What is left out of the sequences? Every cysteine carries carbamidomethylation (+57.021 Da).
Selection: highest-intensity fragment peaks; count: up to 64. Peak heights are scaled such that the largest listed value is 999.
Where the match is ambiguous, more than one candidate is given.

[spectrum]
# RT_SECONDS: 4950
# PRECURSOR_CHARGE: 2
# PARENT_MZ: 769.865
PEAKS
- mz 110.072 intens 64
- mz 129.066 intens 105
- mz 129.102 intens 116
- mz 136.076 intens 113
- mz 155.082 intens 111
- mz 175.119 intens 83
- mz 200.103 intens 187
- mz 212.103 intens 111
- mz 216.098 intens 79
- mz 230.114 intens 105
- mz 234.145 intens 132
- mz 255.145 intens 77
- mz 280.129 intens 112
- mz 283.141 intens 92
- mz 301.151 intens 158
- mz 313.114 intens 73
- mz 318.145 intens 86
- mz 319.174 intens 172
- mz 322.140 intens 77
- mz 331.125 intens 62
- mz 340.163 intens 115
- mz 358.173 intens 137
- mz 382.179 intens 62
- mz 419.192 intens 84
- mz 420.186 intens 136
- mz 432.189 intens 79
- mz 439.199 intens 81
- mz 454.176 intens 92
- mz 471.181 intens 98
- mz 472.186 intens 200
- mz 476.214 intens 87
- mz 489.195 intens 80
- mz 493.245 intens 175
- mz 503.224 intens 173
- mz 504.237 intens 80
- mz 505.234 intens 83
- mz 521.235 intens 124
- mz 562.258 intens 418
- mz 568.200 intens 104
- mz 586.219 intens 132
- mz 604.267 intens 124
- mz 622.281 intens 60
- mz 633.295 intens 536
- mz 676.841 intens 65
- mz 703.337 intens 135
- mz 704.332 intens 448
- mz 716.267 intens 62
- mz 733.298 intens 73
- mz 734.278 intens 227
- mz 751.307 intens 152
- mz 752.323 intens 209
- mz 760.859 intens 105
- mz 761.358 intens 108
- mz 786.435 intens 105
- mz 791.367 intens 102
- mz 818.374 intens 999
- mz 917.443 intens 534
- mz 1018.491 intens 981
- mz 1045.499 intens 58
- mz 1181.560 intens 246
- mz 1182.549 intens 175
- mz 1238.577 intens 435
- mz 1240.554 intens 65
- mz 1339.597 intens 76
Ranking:
* AGATGYTVNAAGGEGSR, probability 99%
Backbone bonds with an ion: 13 of 16
Measured neutral mass: 1537.715 Da
Cleavage: one end was not made by the enzyme
Order not fixed by the main ion series: A1-G2, G13-E14, G15-S16
Identified fragments:
b2: 129.066
immonium Y: 136.076
y1: 175.119
b3: 200.103
int GAT-H2O: 212.103
int GAT: 230.114
b4-H2O: 283.141
b4: 301.151
y3: 319.174
int TGY: 322.140
int GEGS: 331.125
b5-H2O: 340.163
b5: 358.173
b6-H2O: 503.224
y5: 505.234
b6: 521.235
y6: 562.258
b7-H2O: 604.267
b7: 622.281
y7: 633.295
b8-H2O: 703.337
y8: 704.332
prec-H2O 2+: 760.859
prec-H2O 2+ iso1: 761.358
y9: 818.374
y10: 917.443
y11: 1018.491
y12: 1181.560
y13: 1238.577

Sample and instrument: The peptides come from proteins digested with trypsin. Tandem mass spectra were obtained on Q Exactive by means of HCD fragmentation.